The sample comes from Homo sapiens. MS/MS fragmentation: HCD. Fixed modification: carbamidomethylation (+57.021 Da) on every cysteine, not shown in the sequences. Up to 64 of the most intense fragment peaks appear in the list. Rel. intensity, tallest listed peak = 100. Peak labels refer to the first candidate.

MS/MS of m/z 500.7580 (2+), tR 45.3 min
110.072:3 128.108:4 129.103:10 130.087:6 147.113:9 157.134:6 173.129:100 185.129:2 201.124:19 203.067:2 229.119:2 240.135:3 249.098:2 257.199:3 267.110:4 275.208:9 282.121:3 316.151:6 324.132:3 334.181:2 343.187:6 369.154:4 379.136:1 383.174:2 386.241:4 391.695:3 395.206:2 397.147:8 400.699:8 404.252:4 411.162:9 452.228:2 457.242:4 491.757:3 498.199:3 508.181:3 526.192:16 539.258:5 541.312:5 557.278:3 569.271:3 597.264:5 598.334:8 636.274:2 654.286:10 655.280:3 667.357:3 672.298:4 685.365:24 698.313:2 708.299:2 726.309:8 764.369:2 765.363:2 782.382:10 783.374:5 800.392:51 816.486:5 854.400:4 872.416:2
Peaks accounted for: 173.13 a2, 800.39 y7, 685.37 y6, 201.12 b2, 129.10 y1-H2O, 782.38 y7-H2O, 275.21 y2, 411.16 int. SGHE, 147.11 y1, 397.15 int. DSGH, 400.70 y7++, 598.33 y5, 726.31 b7, 316.15 b3, 130.09 y1-NH3, 343.19 y6++, 597.26 b6, 541.31 y4, 267.11 int. HE, 457.24 y8++, 854.40 b8, 386.24 y3-H2O, 404.25 y3, 667.36 y6-H2O, 569.27 a6, 110.07 Imm-H, 257.20 y2-H2O, 324.13 int. GHE, 491.76 p-H2O++, 391.70 y7-H2O++, 282.12 int. SGH, 395.21 int. HEK, 229.12 int. LD, 698.31 a7, 203.07 int. DS, 452.23 int. GHEK, 249.10 int. HE-H2O, 708.30 b7-H2O, 334.18 y6-H2O++
Peptide candidates:
  SLDSGHEKK - secure, 99%
Mods: none
Monoisotopic mass: 999.4985 Da
Precursor error: +2.9 ppm
Explained intensity: 81%
Bonds covered: 8 of 8
Order taken from the database: none